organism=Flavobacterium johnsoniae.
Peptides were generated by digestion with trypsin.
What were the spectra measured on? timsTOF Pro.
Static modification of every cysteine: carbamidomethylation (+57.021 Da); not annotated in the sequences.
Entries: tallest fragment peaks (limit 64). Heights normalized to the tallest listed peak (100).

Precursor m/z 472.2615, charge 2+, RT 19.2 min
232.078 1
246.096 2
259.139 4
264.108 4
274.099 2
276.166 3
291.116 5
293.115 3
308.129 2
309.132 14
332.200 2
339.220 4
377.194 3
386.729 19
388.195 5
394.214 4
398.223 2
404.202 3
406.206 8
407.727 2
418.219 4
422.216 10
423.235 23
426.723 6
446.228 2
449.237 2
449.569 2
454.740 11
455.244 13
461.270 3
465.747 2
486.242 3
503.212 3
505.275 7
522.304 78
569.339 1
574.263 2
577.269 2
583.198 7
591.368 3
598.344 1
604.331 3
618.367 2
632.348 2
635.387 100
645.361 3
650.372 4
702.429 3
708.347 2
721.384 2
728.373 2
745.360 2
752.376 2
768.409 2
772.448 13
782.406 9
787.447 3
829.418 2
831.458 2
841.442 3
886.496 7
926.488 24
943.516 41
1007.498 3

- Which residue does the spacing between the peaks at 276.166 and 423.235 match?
  The interval measures 147.069 and matches phenylalanine (F), residue mass 147.068.

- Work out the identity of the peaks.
  276.166 (y2); 423.235 (y3); 522.304 (y4); 635.387 (y5); 772.448 (y6); 386.729 (y6++); 886.496 (y7); 309.132 (b3); 422.216 (b4); 259.139 (y2-NH3); 406.206 (y3-NH3); 505.275 (y4-NH3); 618.367 (y5-NH3); 291.116 (b3-H2O); 404.202 (b4-H2O); 752.376 (b7-NH3); 943.516 (precursor)

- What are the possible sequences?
  GNHLVFTR
Assignment confidence: firm

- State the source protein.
  UPF0246 protein Fjoh_4905 (Fjoh_4905, A5FA67), residues 245 to 252.

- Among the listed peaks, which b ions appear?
  b3 and b4.

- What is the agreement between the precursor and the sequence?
  Computed m/z 472.2591, giving +5.2 ppm error.